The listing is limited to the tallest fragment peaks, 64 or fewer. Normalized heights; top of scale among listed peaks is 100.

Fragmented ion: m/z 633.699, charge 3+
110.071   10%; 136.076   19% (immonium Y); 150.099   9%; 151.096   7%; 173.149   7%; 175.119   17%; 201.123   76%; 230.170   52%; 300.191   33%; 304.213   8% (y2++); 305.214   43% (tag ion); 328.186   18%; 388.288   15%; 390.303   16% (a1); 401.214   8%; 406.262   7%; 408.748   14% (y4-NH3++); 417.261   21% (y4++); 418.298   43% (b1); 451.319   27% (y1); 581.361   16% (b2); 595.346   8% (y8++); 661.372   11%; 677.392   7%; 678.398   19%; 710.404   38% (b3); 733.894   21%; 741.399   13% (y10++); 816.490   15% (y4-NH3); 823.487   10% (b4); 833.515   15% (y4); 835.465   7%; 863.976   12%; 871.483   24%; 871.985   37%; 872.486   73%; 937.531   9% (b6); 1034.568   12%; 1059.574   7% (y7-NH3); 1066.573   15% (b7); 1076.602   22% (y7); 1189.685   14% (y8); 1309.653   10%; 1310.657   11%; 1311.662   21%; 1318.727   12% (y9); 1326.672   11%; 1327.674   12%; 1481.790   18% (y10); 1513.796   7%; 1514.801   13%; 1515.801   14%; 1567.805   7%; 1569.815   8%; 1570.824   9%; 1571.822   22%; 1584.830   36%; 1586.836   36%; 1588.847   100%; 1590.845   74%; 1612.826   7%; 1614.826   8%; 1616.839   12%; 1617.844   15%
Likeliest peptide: [TMTpro]-LYELGGEPERK[TMTpro]
Confidence: 99%
Alternatives: none found
PTMs: a TMTpro tag on the N-terminus and a TMTpro tag on K11
Chemical formula: C73[13C]14H141N17[15N]4O25
Theoretical neutral mass: 1898.0759 Da
Matched intensity: 31%
Cleavages seen: 8 of 10
Protein: AT-rich interactive domain-containing protein 1A (ARID1A, O14497)
Location: 1011-1021
Precursor neutral mass: 1898.075 Da
Order not fixed by the main ion series: P8-E9

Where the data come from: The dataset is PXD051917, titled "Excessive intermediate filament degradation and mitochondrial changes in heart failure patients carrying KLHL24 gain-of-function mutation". The analysed material came from Homo sapiens. The peptides come from proteins digested with trypsin. Spectra from Orbitrap Exploris 480, fragmentation method HCD.